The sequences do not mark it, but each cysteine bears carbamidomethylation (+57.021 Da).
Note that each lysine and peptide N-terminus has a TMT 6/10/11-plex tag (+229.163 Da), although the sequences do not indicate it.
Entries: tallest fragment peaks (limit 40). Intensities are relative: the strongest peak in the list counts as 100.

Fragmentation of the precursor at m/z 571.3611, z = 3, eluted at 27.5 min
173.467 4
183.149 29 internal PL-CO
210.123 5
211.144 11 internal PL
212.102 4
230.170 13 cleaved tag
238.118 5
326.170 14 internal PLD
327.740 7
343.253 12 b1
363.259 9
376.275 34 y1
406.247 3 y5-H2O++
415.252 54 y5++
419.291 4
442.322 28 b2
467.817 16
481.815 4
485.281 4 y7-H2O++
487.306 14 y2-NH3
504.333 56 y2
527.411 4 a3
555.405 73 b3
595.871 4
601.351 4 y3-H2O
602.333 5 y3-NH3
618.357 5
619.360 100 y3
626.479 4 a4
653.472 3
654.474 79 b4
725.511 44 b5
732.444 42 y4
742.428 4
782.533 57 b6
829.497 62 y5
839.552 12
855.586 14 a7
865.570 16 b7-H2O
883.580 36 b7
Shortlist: {"LVIVAGTPLDQK": "high, 99%"}
Mods: only the fixed ones
Molecular formula: C73[13C]8H140N16[15N]2O21
Error: -2.0 ppm
Bond coverage: 11 of 11
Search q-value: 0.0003
Source protein: Pirin-like protein (CTHT_0004730, G0RXY5)
Measured neutral mass: 1711.061 Da

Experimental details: Material from Thermochaetoides thermophila was analysed. Experimental condition: strain: CGMCC 3.17990; material: mycelium; medium: CCM medium; time: 3 days growth; temperature: 30, 50 and 55 °C mixed in one TMT set; fraction: 1. Digestion: trypsin. MS2 spectra: HCD, acquired on Q Exactive Plus.